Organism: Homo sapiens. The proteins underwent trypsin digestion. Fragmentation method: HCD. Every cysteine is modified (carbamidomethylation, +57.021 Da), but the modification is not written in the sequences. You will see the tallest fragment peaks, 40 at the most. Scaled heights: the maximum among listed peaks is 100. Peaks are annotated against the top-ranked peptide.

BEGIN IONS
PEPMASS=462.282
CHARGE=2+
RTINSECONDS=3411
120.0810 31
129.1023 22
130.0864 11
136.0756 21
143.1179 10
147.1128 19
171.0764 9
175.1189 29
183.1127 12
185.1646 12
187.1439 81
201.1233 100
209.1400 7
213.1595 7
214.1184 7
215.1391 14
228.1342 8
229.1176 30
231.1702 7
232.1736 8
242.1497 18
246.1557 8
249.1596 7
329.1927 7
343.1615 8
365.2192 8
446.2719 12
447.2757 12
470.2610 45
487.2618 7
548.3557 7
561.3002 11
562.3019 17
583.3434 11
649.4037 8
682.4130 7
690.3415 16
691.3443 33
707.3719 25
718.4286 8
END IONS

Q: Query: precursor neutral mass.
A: 922.549 Da, obtained as 2 × (m/z − 1.00728).

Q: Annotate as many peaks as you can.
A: 147.1128 [y1 +K]; 470.2610 [y4 +PPE]; 583.3434 [y5 +I]; 682.4130 [y6 +V]; 242.1497 [b3 +AGL]; 129.1023 [y1-H2O]; 130.0864 [y1-NH3]

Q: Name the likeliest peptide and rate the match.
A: AGLVIPPEK, confident

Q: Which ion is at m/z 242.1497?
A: m/z 242.1497 is b3: the first 3 residues (AGL), charge 1+.

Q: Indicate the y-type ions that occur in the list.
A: y1, y4, y5 and y6.

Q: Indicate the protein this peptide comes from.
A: Large ribosomal subunit protein mL45 (MRPL45, Q9BRJ2), residues 63 to 71.